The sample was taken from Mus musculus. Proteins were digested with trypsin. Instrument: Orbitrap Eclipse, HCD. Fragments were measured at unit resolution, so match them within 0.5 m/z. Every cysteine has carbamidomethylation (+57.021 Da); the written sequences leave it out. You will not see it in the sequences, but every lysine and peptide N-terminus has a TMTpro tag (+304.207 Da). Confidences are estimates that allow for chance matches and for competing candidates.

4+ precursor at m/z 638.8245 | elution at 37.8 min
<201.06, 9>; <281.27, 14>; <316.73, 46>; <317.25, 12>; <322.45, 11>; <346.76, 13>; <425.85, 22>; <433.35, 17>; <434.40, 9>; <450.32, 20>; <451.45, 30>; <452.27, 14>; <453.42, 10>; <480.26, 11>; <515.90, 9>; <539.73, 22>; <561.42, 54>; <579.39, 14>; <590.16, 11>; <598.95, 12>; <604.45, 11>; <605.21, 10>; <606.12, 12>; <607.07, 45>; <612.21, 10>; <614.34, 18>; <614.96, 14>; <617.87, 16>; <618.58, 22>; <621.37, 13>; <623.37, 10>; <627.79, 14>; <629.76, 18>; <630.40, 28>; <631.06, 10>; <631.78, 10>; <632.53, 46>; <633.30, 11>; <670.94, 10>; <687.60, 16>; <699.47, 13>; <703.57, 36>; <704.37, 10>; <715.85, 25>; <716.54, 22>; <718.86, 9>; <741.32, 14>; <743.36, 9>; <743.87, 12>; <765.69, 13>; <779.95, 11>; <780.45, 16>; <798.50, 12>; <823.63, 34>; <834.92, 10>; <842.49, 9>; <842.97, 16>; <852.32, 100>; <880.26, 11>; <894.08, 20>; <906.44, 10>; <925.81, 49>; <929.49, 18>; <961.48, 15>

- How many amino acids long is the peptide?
  It has 21 residues.

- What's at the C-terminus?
  R, that is, arginine.

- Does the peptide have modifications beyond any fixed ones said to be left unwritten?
  Yes. To report: oxidation on M5.

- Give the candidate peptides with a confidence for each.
  QQAAM[Oxidation]GSQGNLSAEVEQATRR
Match confidence: high

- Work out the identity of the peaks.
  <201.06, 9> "none"; <281.27, 14> "none"; <316.73, 46> "none"; <317.25, 12> "none"; <322.45, 11> "none"; <346.76, 13> "none"; <425.85, 22> "none"; <433.35, 17> "b1"; <434.40, 9> "none"; <450.32, 20> "none"; <451.45, 30> "none"; <452.27, 14> "none"; <453.42, 10> "none"; <480.26, 11> "none"; <515.90, 9> "none"; <539.73, 22> "none"; <561.42, 54> "b2"; <579.39, 14> "none"; <590.16, 11> "none"; <598.95, 12> "none"; <604.45, 11> "a3"; <605.21, 10> "none"; <606.12, 12> "none"; <607.07, 45> "none"; <612.21, 10> "none"; <614.34, 18> "none"; <614.96, 14> "none"; <617.87, 16> "none"; <618.58, 22> "none"; <621.37, 13> "none"; <623.37, 10> "none"; <627.79, 14> "none"; <629.76, 18> "none"; <630.40, 28> "y11²⁺"; <631.06, 10> "none"; <631.78, 10> "none"; <632.53, 46> "b3"; <633.30, 11> "none"; <670.94, 10> "none"; <687.60, 16> "y12²⁺"; <699.47, 13> "none"; <703.57, 36> "b4"; <704.37, 10> "b4 iso1"; <715.85, 25> "none"; <716.54, 22> "none"; <718.86, 9> "none"; <741.32, 14> "none"; <743.36, 9> "none"; <743.87, 12> "none"; <765.69, 13> "none"; <779.95, 11> "y14²⁺"; <780.45, 16> "none"; <798.50, 12> "none"; <823.63, 34> "y15²⁺"; <834.92, 10> "none"; <842.49, 9> "none"; <842.97, 16> "none"; <852.32, 100> "y16²⁺"; <880.26, 11> "none"; <894.08, 20> "none"; <906.44, 10> "none"; <925.81, 49> "y17²⁺"; <929.49, 18> "none"; <961.48, 15> "none"

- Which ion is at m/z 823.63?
  It is y15²⁺ at m/z 823.63: the last 15 residues (SQGNLSAEVEQATRR), charge 2+.

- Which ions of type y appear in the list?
  y11, y12, y14, y15, y16 and y17.

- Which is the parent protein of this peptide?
  V-type proton ATPase subunit G 2 (Atp6v1g2, Q9WTT4), residues 59 to 79.

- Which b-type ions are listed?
  b1, b2, b3 and b4.